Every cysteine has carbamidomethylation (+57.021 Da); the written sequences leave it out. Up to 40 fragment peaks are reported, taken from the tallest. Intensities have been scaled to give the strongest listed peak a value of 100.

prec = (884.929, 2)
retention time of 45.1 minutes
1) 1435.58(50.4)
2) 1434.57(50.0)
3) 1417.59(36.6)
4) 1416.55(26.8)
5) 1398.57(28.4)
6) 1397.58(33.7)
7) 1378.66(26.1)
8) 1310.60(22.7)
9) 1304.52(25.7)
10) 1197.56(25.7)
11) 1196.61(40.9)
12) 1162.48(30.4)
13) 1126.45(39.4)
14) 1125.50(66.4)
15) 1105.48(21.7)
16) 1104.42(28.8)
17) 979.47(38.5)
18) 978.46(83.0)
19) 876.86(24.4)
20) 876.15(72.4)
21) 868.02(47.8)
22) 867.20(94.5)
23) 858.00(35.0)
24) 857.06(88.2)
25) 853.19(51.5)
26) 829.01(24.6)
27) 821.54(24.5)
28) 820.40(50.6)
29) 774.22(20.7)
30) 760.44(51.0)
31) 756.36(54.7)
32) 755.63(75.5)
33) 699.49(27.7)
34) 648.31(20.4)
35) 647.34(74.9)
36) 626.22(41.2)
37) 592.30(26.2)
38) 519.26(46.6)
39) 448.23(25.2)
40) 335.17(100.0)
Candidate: EELSNAM(+15.99)SMIQAITSK
ID confidence: 99%
Elemental formula: C72H125N19O28S2
Calculated monoisotopic mass: 1767.8383 Da
Intensity explained: 70%
Cleavages seen: 12 of 15
Precursor neutral mass: 1767.843 Da
Stretches of unproven order: S8-M9, T14-K16
Fragment matches:
335.17,y3
448.23,y4
519.26,y5
626.22,b6-18
647.34,y6
648.31,y6 isotope
699.49,y13^2+
756.36,y14^2+
760.44,y7
774.22,b7-17
820.40,y15^2+
876.15,prec-18^2+
876.86,prec-17^2+
978.46,y9
979.47,y9 isotope
1104.42,b10-18
1105.48,b10-18 isotope
1125.50,y10
1126.45,y10 isotope
1196.61,y11
1197.56,y11 isotope
1304.52,b12-17
1310.60,y12
1397.58,y13
1398.57,y13 isotope
1416.55,b13-18
1417.59,b13-17
1434.57,b13
1435.58,b13 isotope

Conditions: Fragmentation by CID; spectra measured on Orbitrap Fusion ETD. Fragment tolerance: 0.5 m/z. The peptides are synthetic standards.